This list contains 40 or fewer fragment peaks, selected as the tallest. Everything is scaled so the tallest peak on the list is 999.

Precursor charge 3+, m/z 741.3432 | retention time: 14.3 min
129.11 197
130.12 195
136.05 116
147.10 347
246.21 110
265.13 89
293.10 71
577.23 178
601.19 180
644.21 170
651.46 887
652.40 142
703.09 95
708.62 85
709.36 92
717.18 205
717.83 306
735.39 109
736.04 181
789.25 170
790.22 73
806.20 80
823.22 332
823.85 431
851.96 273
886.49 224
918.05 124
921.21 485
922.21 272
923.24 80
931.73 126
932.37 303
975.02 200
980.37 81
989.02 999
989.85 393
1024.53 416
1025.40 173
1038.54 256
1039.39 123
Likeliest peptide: YEELRDDNRLEPDGC[+57.0215]NVK, probability 99%
Elemental formula: C91H144N28O35S
Theoretical neutral mass: 2221.0070 Da
Precursor error: +0.4 ppm
Bond coverage: 10 of 17
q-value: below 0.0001
Peak identities: 147.10: y1; 246.21: y2; 577.23: y5; 789.25: y7; 651.46: y11^2; 601.19: y15^3; 293.10: b2; 806.20: b6; 921.21: b7; 717.83: b11^2; 823.85: b13^2; 851.96: b14^2; 932.37: b15^2; 989.02: b16^2; 1038.54: b17^2; 129.11: y1-18; 265.13: a2; 980.37: b16-17^2 or b16-18^2; 735.39: parent-18^3; 136.05: imm Y; 790.22: y7 iso1; 922.21: b7 iso1

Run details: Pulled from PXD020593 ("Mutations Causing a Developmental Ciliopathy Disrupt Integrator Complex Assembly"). Organisms in this study: Drosophila melanogaster and Homo sapiens. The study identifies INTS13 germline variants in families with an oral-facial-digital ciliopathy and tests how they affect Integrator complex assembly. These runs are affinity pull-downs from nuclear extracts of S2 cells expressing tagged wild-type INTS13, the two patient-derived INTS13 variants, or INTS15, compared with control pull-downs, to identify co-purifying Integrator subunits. Sample conditions: strain: S2. The digest was prepared with trypsin. Data were collected on Orbitrap Fusion. Fragment tolerance: 0.5 m/z.